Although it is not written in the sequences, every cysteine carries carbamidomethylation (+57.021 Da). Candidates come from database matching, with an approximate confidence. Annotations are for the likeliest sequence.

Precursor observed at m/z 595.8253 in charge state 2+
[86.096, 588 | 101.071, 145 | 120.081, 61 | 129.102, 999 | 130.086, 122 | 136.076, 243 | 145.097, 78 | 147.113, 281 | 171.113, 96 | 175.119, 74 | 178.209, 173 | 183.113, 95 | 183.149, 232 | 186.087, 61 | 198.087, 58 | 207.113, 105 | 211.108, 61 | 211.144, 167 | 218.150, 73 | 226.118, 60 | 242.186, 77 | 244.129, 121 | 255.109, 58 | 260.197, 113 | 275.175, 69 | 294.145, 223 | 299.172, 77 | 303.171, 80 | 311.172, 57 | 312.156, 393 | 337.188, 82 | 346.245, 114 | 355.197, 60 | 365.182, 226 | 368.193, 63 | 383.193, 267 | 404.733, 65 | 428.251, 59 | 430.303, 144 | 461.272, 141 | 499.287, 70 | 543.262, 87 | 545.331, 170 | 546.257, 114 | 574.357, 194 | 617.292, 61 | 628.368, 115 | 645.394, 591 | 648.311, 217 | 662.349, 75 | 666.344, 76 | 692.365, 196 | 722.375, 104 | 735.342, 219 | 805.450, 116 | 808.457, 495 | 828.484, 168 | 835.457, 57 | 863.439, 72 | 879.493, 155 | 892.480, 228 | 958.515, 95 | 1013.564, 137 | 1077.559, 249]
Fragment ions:
y1 147.113
y2 218.150
y3 346.245
y4 461.272
y5 574.357
y6 645.394
y7 808.457
y7++ 404.733
y8 879.493
b2 211.108
b3 312.156
b4 383.193
b5 546.257
b6 617.292
y1-H2O 129.102
y1-NH3 130.086
y6-NH3 628.368
b3-H2O 294.145
b4-H2O 365.182
a2 183.113
a4 355.197
internal DK 244.129
internal ALDK 428.251
imm(L/I) 86.096
imm(Y) 136.076
Peptide call: (pyro)-EVTAYALDKAK (confident, 99%)
Theoretical neutral mass: 1189.6343 Da
Backbone bonds with an ion: 9 of 10

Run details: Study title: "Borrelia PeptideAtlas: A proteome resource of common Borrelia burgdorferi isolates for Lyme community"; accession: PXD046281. The sample derives from Borreliella burgdorferi. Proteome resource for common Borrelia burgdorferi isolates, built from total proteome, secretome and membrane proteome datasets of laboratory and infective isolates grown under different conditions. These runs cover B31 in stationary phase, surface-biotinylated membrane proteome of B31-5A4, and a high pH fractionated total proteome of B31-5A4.